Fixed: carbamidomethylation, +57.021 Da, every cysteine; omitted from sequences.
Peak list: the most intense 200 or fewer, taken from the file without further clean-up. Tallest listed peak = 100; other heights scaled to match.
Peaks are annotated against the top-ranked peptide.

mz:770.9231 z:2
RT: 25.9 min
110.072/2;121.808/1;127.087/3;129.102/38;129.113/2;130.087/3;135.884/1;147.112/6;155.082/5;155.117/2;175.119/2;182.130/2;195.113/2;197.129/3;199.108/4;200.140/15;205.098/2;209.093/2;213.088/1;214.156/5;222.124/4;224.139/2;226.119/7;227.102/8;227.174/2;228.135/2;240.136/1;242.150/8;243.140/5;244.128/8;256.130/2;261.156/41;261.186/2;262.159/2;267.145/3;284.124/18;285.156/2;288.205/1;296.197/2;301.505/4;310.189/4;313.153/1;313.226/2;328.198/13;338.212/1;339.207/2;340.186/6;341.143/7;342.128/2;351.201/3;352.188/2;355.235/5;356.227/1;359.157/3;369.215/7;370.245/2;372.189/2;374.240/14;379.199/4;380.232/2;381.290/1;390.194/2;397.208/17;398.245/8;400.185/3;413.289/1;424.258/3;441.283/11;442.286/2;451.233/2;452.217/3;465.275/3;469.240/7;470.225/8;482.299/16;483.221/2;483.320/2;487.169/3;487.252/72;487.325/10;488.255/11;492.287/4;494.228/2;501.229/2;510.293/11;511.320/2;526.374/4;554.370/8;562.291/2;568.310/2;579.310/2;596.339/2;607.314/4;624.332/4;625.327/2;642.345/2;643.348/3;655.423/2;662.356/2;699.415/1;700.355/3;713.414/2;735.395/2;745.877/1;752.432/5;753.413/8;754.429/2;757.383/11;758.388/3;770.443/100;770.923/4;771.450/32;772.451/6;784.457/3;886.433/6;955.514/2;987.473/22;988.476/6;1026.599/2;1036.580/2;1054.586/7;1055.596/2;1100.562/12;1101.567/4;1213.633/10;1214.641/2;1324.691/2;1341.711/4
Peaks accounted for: 147.112 -> y1 | 261.156 -> y2 | 390.194 -> y3 | 487.252 -> y4 | 643.348 -> y6 | 700.355 -> y7 | 757.383 -> y8 | 379.199 -> y8²⁺ | 886.433 -> y9 | 987.473 -> y10 | 1100.562 -> y11 | 1213.633 -> y12 | 607.314 -> y12²⁺ | 1341.711 -> y13 | 735.395 -> y14²⁺ | 200.140 -> b2 | 328.198 -> b3 | 441.283 -> b4 | 554.370 -> b5 | 655.423 -> b6 | 784.457 -> b7 | 955.514 -> b10 | 1054.586 -> b11 | 129.102 -> y1-H2O | 130.087 -> y1-NH3 | 244.128 -> y2-NH3 | 372.189 -> y3-H2O | 469.240 -> y4-H2O | 470.225 -> y4-NH3 | 568.310 -> y5-H2O | 625.327 -> y6-H2O | 1324.691 -> y13-NH3 | 662.356 -> y13-H2O²⁺ | 182.130 -> b2-H2O | 310.189 -> b3-H2O | 424.258 -> b4-NH3 | 1036.580 -> b11-H2O | 413.289 -> a4 | 526.374 -> a5 | 1026.599 -> a11 | 770.923 -> prec²⁺ | 197.129 -> int(VP) | 199.108 -> int(PE-CO) | 209.093 -> int(PE-H2O) | 214.156 -> int(QL-CO) | 227.102 -> int(PE) | 227.174 -> int(LI) | 242.150 -> int(QL) | 341.143 -> int(PEN) | 355.235 -> int(QLI) | 370.245 -> int(KQL) | 262.159 -> y2 M+1 | 442.286 -> b4 M+1 | 488.255 -> y4 M+1 | 758.388 -> y8 M+1 | 988.476 -> y10 M+1 | 1055.596 -> b11 M+1 | 1101.567 -> y11 M+1 | 1214.641 -> y12 M+1
Hits: {"AKQLITEGGGVPENK": "99%"}
Chemical formula: C66H113N19O23
Calculated mass: 1539.8257 Da
Share of listed intensity explained: 53%

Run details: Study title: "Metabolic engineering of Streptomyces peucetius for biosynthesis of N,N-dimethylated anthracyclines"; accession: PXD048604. Organism(s): Streptomyces peucetius subsp. caesius. Digested with trypsin. Which instrument and fragmentation? Q Exactive HF and HCD.